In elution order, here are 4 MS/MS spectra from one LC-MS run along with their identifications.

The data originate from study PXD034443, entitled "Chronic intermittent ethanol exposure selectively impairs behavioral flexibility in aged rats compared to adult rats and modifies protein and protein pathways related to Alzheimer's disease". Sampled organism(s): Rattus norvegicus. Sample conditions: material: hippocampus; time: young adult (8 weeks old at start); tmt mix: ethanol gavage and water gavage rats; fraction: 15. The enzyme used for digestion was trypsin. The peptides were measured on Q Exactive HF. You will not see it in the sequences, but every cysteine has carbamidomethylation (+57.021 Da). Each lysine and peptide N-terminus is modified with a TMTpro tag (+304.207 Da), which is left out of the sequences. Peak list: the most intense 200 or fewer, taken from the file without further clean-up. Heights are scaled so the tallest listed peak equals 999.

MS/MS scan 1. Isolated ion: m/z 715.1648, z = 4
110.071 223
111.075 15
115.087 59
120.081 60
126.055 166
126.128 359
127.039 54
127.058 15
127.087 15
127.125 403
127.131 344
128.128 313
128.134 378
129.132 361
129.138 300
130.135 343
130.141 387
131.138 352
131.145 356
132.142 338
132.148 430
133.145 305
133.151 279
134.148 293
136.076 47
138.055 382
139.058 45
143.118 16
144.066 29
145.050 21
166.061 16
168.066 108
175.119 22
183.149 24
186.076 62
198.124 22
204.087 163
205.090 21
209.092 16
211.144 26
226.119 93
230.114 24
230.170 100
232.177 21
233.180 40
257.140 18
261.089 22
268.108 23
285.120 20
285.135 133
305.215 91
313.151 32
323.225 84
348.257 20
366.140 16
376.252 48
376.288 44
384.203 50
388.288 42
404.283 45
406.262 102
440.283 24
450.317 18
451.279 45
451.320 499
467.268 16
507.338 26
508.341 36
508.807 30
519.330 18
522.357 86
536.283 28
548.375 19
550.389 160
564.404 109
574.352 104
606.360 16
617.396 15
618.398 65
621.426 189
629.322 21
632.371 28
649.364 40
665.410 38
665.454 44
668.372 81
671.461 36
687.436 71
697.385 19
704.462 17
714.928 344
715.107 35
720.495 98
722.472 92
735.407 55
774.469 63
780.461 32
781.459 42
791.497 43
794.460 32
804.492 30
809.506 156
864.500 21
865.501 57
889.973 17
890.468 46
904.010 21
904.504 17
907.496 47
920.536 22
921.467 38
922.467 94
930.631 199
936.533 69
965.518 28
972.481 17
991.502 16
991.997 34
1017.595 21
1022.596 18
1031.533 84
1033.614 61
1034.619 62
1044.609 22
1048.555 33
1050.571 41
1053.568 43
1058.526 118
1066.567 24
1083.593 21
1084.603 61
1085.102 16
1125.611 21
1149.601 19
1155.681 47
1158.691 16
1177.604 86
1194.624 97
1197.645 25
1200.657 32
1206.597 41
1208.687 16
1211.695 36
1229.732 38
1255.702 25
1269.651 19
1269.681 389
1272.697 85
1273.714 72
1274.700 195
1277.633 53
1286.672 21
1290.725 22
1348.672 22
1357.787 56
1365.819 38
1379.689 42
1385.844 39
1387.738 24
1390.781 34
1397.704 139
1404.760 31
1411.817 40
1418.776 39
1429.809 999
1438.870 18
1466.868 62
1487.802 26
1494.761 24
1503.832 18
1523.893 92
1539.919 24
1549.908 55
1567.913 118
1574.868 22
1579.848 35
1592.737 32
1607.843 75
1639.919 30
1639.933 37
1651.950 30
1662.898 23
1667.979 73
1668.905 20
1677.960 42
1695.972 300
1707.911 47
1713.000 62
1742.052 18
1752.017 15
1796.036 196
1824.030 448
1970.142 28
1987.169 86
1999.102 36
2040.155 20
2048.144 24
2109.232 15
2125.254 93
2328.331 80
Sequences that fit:
#1 TPALSPQRPLTTQQPQSGTLK, confident, 99%
Calculated mass: 2856.6318 Da
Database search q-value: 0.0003
Explained peaks: {"126.128": "tag reporter", "127.125": "tag reporter", "127.131": "tag reporter", "128.128": "tag reporter", "128.134": "tag reporter", "129.132": "tag reporter", "129.138": "tag reporter", "130.135": "tag reporter", "130.141": "tag reporter", "131.138": "tag reporter", "131.145": "tag reporter", "132.142": "tag reporter", "132.148": "tag reporter", "133.145": "tag reporter", "133.151": "tag reporter", "134.148": "tag reporter", "305.215": "cleaved tag", "313.151": "SPQ internal", "406.262": "b_1", "451.320": "y_1", "508.807": "y_7-H2O++", "564.404": "y_2", "574.352": "b_3", "665.454": "y_3", "687.436": "b_4", "704.462": "y_4-H2O", "722.472": "y_4", "774.469": "b_5", "791.497": "y_5-H2O", "794.460": "y_12-H2O++", "809.506": "y_5", "904.010": "b_14-NH3++", "920.536": "y_6-NH3", "1017.595": "y_7-NH3", "1034.619": "y_7", "1155.681": "b_8", "1290.725": "y_9", "1365.819": "b_10", "1438.870": "a_11", "1466.868": "b_11", "1539.919": "a_12", "1549.908": "b_12-H2O", "1567.913": "b_12", "1667.979": "a_13", "1677.960": "b_13-H2O", "1695.972": "b_13", "1796.036": "a_14", "1824.030": "b_14"}

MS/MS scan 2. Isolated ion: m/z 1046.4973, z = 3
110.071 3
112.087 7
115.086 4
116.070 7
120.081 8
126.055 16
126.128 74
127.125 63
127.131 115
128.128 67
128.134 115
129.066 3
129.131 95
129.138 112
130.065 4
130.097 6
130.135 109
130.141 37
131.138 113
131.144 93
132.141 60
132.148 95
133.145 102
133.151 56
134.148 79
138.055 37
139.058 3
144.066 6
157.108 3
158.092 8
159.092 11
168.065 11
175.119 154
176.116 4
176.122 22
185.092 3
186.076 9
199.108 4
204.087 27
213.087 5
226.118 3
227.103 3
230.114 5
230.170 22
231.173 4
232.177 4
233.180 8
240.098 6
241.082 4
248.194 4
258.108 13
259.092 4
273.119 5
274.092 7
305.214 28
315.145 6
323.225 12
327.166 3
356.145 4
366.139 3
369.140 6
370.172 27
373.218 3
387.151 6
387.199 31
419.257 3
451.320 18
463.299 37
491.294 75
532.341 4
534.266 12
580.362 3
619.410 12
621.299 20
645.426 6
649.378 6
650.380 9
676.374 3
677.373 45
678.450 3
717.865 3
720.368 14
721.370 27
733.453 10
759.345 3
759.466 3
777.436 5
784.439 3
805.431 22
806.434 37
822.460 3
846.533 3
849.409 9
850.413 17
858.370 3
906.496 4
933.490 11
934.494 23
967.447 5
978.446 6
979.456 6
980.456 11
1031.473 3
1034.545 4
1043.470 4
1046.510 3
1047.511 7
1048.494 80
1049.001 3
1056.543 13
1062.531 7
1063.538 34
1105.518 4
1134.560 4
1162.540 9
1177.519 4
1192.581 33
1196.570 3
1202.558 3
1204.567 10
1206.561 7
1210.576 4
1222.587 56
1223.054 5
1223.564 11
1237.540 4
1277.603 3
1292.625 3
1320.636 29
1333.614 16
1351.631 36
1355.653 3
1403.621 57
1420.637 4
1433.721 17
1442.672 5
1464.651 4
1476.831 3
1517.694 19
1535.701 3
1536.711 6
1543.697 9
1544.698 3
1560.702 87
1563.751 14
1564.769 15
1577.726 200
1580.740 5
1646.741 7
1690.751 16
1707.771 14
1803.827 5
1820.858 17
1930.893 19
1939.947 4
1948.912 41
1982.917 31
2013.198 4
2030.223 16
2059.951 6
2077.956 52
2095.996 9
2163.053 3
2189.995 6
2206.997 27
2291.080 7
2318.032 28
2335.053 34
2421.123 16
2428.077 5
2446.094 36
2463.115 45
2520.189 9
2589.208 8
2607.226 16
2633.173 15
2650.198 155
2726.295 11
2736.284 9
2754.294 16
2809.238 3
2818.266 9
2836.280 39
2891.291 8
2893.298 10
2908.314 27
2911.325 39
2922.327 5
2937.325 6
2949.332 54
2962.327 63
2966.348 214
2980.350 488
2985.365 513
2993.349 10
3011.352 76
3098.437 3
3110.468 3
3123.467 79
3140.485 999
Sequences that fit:
#1 WWQQEEQLEPEESREEVSFPDR, probable, 90%
Calculated mass: 3136.4699 Da
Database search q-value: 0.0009
Explained peaks: {"112.087": "imm(R-NH3)", "120.081": "imm(F)", "126.128": "tag reporter", "127.125": "tag reporter", "127.131": "tag reporter", "128.128": "tag reporter", "128.134": "tag reporter", "129.131": "tag reporter", "129.138": "tag reporter", "130.135": "tag reporter", "130.141": "tag reporter", "131.138": "tag reporter", "131.144": "tag reporter", "132.141": "tag reporter", "132.148": "tag reporter", "133.145": "tag reporter", "133.151": "tag reporter", "134.148": "tag reporter", "157.108": "y_1-H2O", "158.092": "y_1-NH3", "159.092": "imm(W)", "175.119": "y_1", "176.122": "y_1 isotope", "273.119": "y_2-NH3", "305.214": "cleaved tag", "370.172": "y_3-NH3", "387.199": "y_3", "463.299": "a_1", "491.294": "b_1", "534.266": "y_4", "621.299": "y_5", "649.378": "a_2", "677.373": "b_2", "720.368": "y_6", "777.436": "a_3", "805.431": "b_3", "849.409": "y_7", "933.490": "b_4", "978.446": "y_8", "979.456": "y_8 isotope", "1062.531": "b_5", "1134.560": "y_9", "1204.567": "y_10-NH3"}

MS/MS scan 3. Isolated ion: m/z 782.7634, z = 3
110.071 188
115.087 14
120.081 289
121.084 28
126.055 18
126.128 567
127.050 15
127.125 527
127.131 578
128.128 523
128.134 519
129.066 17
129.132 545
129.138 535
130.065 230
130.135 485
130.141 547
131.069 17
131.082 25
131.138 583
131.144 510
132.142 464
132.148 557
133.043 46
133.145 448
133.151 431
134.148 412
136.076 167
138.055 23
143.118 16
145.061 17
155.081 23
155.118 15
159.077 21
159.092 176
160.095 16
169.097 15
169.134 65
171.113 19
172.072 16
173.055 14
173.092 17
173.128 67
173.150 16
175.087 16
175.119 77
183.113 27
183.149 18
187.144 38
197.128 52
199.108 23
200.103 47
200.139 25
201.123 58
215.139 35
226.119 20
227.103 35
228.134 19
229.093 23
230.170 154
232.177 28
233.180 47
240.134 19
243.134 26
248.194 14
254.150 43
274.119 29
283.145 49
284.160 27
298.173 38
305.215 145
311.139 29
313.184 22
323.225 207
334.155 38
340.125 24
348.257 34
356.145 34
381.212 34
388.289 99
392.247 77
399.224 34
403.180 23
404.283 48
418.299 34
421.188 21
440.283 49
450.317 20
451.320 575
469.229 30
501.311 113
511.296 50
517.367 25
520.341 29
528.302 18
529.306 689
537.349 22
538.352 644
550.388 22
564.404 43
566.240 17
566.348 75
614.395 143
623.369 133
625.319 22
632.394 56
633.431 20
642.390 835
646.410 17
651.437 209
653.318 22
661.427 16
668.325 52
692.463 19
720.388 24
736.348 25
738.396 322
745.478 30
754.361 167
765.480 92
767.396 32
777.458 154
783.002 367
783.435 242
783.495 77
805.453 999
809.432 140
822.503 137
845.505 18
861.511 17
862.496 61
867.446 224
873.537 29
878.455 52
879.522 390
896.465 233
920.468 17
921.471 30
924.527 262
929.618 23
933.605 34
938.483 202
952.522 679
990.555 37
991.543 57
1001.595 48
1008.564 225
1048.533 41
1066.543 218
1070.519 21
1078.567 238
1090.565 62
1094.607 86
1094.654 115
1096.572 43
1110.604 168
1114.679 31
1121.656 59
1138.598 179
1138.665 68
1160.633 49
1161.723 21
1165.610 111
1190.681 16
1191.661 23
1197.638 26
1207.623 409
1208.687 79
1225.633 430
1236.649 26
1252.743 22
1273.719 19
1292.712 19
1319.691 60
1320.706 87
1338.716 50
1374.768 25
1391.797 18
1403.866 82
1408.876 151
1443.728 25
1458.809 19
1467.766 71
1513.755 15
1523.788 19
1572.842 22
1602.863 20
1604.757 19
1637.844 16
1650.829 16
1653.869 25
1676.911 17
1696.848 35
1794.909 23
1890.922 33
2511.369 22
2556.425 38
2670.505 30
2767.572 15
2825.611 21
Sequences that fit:
#1 SHIYFWSLEGGNLSK, confident, 99%
Calculated mass: 2345.2665 Da
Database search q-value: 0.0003
Explained peaks: {"110.071": "imm(H)", "120.081": "imm(F)", "121.084": "imm(F) isotope", "126.128": "tag reporter", "127.125": "tag reporter", "127.131": "tag reporter", "128.128": "tag reporter", "128.134": "tag reporter", "129.132": "tag reporter", "129.138": "tag reporter", "130.135": "tag reporter", "130.141": "tag reporter", "131.138": "tag reporter", "131.144": "tag reporter", "132.142": "tag reporter", "132.148": "tag reporter", "133.145": "tag reporter", "133.151": "tag reporter", "134.148": "tag reporter", "136.076": "imm(Y)", "159.092": "imm(W)", "160.095": "imm(W) isotope", "172.072": "GN internal", "173.128": "SL-CO internal", "183.113": "SL-H2O internal", "200.139": "NL-CO internal", "201.123": "SL internal", "215.139": "LE-CO internal", "228.134": "NL internal", "229.093": "GGN internal", "243.134": "LE internal", "274.119": "WS internal", "283.145": "YF-CO internal", "305.215": "cleaved tag", "311.139": "YF internal", "334.155": "FW internal", "392.247": "b_1", "421.188": "FWS internal", "451.320": "y_1", "501.311": "a_2", "511.296": "b_2-H2O", "520.341": "y_2-H2O", "529.306": "b_2", "538.352": "y_2", "614.395": "a_3", "633.431": "y_3-H2O", "642.390": "b_3", "651.437": "y_3", "765.480": "y_4", "777.458": "a_4", "805.453": "b_4", "822.503": "y_5", "861.511": "y_6-H2O", "862.496": "y_6-NH3", "879.522": "y_6", "924.527": "a_5", "952.522": "b_5", "990.555": "y_7-H2O", "991.543": "y_7-NH3", "1008.564": "y_7", "1110.604": "a_6", "1121.656": "y_8", "1138.598": "b_6", "1190.681": "y_9-H2O", "1191.661": "y_9-NH3", "1197.638": "a_7", "1207.623": "b_7-H2O", "1208.687": "y_9", "1225.633": "b_7", "1320.706": "b_8-H2O", "1338.716": "b_8", "1467.766": "b_9"}

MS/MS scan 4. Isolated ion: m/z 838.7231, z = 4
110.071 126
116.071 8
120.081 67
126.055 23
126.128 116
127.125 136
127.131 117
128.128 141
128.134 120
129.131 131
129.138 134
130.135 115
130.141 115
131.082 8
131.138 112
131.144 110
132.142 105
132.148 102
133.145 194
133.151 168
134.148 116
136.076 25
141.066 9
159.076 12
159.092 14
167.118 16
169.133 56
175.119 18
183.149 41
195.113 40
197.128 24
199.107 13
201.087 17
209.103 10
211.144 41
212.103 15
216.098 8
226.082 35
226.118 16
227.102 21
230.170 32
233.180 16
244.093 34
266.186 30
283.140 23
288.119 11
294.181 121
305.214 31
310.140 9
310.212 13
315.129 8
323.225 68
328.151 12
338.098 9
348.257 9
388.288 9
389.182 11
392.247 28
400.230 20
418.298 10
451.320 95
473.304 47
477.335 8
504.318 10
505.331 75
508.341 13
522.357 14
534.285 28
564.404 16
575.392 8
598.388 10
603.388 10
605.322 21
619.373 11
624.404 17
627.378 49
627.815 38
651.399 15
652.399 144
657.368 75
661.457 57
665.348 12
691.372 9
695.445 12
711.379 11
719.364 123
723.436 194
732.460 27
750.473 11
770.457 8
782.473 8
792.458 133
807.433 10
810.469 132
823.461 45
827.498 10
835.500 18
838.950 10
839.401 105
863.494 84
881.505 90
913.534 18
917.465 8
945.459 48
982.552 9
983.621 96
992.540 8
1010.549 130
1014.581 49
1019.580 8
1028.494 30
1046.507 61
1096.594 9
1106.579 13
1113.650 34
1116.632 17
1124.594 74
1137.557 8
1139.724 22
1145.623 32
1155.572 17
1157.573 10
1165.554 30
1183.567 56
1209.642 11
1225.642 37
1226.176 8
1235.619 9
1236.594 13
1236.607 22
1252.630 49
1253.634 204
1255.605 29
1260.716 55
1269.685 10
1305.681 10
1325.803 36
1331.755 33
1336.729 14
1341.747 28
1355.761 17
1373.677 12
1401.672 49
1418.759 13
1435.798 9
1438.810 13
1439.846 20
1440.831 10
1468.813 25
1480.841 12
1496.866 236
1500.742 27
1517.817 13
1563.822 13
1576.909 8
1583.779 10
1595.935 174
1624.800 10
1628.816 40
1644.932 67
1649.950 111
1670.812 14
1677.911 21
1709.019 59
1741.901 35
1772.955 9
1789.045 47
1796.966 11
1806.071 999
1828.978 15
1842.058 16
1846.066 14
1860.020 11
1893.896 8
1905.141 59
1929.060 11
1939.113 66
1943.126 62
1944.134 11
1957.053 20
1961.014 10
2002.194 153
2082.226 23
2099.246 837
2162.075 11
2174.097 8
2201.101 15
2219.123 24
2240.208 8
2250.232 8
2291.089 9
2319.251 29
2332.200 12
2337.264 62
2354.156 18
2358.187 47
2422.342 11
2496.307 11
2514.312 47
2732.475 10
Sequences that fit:
#1 SLFASAENEPPVPLVGNWRPPQPIK, confident, 99%
Calculated mass: 3350.8636 Da
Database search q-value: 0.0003
Explained peaks: {"120.081": "imm(F)", "126.128": "tag reporter", "127.125": "tag reporter", "127.131": "tag reporter", "128.128": "tag reporter", "128.134": "tag reporter", "129.131": "tag reporter", "129.138": "tag reporter", "130.135": "tag reporter", "130.141": "tag reporter", "131.082": "AS-CO internal", "131.138": "tag reporter", "131.144": "tag reporter", "132.142": "tag reporter", "132.148": "tag reporter", "133.145": "tag reporter", "133.151": "tag reporter", "134.148": "tag reporter", "141.066": "AS-H2O internal", "159.076": "AS internal", "159.092": "imm(W)", "167.118": "PP-CO internal", "169.133": "PV-CO internal", "183.149": "PL-CO internal", "195.113": "PP internal", "197.128": "PV internal", "199.107": "EP-CO internal", "201.087": "AE internal", "211.144": "PL internal", "216.098": "EN-CO internal", "226.082": "EN-H2O internal", "226.118": "PQ internal", "227.102": "EP internal", "244.093": "EN internal", "288.119": "SAE internal", "294.181": "PPV internal", "305.214": "cleaved tag", "310.212": "VPL internal", "315.129": "AEN internal", "392.247": "b_1", "451.320": "y_1", "477.335": "a_2", "504.318": "PPVPL internal", "505.331": "b_2", "564.404": "y_2", "603.388": "PPVPLV internal", "624.404": "a_3", "652.399": "b_3", "661.457": "y_3", "695.445": "a_4", "723.436": "b_4", "782.473": "a_5", "792.458": "b_5-H2O", "810.469": "b_5", "863.494": "b_6-H2O", "881.505": "b_6", "982.552": "a_7", "983.621": "y_6", "992.540": "b_7-H2O", "1010.549": "b_7", "1096.594": "a_8", "1106.579": "b_8-H2O", "1124.594": "b_8", "1139.724": "y_7", "1225.642": "a_9", "1235.619": "b_9-H2O", "1236.607": "b_9-NH3", "1253.634": "b_9", "1325.803": "y_8", "1341.747": "y_22-H2O++", "1439.846": "y_9", "1496.866": "y_10", "1595.935": "y_11", "1709.019": "y_12", "1789.045": "y_13-NH3", "1806.071": "y_13", "1905.141": "y_14", "2002.194": "y_15", "2082.226": "y_16-NH3", "2099.246": "y_16"}